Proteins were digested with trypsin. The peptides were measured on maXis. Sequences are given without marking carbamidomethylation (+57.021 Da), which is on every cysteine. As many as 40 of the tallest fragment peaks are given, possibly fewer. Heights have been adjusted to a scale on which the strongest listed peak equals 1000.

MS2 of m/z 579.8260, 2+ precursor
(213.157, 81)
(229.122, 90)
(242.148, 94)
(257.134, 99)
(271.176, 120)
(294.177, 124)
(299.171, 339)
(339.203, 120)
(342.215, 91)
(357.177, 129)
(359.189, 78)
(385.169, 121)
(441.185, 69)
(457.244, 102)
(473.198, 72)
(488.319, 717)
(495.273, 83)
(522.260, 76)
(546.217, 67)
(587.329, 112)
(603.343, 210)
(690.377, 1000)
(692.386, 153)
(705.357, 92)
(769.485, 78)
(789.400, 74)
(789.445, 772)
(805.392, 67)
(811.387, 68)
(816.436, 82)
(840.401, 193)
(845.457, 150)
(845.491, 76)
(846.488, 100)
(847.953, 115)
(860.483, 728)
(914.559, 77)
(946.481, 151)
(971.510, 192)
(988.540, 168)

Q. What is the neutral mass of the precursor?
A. In daltons, 1157.637, from (m/z − 1.00728) × 2.

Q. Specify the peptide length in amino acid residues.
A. Peptide length = 11 residues.

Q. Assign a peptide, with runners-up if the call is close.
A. GLQAVSDSLLR 99%

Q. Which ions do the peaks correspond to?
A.
242.148 int LQ
271.176 a3+
299.171 b3+
488.319 y4+
603.343 y5+
690.377 y6+
789.445 y7+
860.483 y8+
971.510 y9-NH3+
988.540 y9+